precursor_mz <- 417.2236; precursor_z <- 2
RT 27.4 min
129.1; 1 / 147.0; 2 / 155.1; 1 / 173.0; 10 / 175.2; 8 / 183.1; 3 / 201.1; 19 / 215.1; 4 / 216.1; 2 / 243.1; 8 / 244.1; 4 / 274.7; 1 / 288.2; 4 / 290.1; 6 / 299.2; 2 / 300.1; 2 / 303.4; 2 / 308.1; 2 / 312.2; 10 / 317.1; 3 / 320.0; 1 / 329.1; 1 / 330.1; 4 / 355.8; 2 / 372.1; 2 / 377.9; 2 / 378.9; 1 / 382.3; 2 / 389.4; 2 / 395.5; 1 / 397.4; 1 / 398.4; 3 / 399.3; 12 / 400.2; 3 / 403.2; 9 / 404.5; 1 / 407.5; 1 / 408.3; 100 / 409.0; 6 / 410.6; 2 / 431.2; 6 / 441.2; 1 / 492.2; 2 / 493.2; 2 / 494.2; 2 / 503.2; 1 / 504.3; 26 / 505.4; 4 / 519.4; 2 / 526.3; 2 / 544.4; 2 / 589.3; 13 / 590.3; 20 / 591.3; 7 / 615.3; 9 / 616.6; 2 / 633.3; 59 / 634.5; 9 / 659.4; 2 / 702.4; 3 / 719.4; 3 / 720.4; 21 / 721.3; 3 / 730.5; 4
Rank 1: LSETLDR (99%)
Calculated mass: 832.4290 Da
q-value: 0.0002
Source protein: Uncharacterized protein (BAE27_03725, A0A1E7YPW4)
Residues: 93-99
Peak labels:
precursor-H2O 2+: 408.3
y5: 633.3
y4: 504.3
y6: 720.4
b2: 201.1
a2: 173.0
b3-H2O: 312.2
y5 isotope: 634.5
y5-H2O: 615.3
y3: 403.2
y1: 175.2
y2: 290.1
b4: 431.2
y4 isotope: 505.4
b3: 330.1
b2-H2O: 183.1
y6 isotope: 721.3
y6-H2O: 702.4
b5: 544.4
b6: 659.4

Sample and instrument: This one is from Acidithiobacillus caldus. Acetone-precipitated proteins dissolved in urea/thiourea, reduced with DTT, alkylated with iodoacetamide, digested with LysC then trypsin, desalted on STAGE tips; nano-LC with a 180 min gradient, Orbitrap MS/MS, positive mode, data-dependent acquisition. Conditions of this sample: strain: DSM 8584; genome: GCF_000175575.2; setting: axenic continuous culture, 38 °C; medium: Mackintosh basal salt medium with 5 mM potassium tetrathionate, pH 2.0. Cleavage enzyme: trypsin. Acquired on LTQ Orbitrap Elite with CID. Fragment m/z values are accurate only to about 0.5.